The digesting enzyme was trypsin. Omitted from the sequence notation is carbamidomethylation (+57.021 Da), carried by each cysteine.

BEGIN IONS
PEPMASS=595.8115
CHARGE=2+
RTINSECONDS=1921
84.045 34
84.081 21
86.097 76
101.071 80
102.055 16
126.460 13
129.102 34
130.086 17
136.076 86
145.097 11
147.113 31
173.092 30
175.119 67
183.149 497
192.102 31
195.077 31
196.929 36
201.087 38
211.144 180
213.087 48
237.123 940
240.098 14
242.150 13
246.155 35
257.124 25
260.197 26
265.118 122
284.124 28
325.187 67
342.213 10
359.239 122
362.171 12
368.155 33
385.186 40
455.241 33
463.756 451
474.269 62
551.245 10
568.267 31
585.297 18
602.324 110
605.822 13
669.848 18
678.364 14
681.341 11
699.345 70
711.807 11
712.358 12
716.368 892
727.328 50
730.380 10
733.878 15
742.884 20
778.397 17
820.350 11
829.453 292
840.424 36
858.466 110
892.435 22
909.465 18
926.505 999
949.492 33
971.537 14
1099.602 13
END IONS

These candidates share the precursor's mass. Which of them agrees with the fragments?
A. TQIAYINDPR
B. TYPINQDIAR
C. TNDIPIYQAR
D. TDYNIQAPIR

Candidate B. Matched b and y ions: 1 for A, 11 for B, 2 for C and 1 for D.

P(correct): 99%
Fragment matches: 175.119 = y1, 246.155 = y2, 359.239 = y3, 474.269 = y4, 602.324 = y5, 716.368 = y6, 829.453 = y7, 926.505 = y8, 463.756 = y8^2, 265.118 = b2, 362.171 = b3, 342.213 = y3-NH3, 585.297 = y5-NH3, 455.241 = y8-NH3^2, 699.345 = b6-H2O, 237.123 = a2, 183.149 = int PI-CO, 211.144 = int PI, 325.187 = int PIN, 84.045 = Q-NH3 immonium, 86.097 = L/I immonium, 101.071 = Q immonium, 136.076 = Y immonium